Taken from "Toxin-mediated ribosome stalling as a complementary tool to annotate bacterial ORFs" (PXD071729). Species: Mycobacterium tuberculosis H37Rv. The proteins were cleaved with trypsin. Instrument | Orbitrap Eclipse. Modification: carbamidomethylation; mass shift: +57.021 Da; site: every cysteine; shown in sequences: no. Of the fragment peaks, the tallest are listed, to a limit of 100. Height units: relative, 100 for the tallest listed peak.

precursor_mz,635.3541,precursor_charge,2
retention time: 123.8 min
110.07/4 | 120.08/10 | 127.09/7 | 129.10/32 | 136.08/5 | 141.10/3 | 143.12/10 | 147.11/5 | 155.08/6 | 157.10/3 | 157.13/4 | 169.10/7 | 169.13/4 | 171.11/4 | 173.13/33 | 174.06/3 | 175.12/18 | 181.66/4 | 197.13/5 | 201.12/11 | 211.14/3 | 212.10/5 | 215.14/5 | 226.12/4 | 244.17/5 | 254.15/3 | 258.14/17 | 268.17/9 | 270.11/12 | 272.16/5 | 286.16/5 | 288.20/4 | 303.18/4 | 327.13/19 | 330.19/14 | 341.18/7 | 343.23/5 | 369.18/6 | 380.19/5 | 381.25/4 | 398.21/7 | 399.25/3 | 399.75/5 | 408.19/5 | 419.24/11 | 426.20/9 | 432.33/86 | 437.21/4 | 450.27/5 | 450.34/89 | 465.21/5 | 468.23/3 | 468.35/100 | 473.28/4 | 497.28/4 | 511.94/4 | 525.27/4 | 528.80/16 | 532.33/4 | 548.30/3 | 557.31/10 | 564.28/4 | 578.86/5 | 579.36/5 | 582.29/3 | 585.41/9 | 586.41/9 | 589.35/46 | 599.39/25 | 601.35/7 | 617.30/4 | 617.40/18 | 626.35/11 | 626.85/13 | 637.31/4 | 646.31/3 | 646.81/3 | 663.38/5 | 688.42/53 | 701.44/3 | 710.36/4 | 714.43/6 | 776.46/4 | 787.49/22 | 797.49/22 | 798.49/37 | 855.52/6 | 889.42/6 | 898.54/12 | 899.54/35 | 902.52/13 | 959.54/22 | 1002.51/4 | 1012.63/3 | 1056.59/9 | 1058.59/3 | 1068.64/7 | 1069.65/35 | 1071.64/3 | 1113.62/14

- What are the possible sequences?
  GVGPGDVVGIMLR
Estimated probability: 0.99

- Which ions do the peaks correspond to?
  129.10 (a2+), 157.10 (b2+), 175.12 (y1+), 212.10 (internal GPG), 254.15 (internal VGP), 270.11 (internal PGD), 288.20 (y2+), 327.13 (internal GPGD), 369.18 (internal PGDV), 419.24 (y3+), 465.21 (b6-H2O+), 528.80 (y10++), 532.33 (y4+), 548.30 (y11-H2O++), 557.31 (y11++), 564.28 (b7-H2O+), 582.29 (b7+), 589.35 (y5+), 626.35 (parent-H2O++), 626.85 (parent-H2O++ iso1), 688.42 (y6+), 787.49 (y7+), 902.52 (y8+), 959.54 (y9+), 1056.59 (y10+), 1113.62 (y11+)

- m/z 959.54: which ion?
  m/z 959.54 = y9+; the last 9 residues (GDVVGIMLR), charge 1+.

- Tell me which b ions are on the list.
  b2 and b7.

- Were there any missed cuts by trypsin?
  Missed cleavages: none.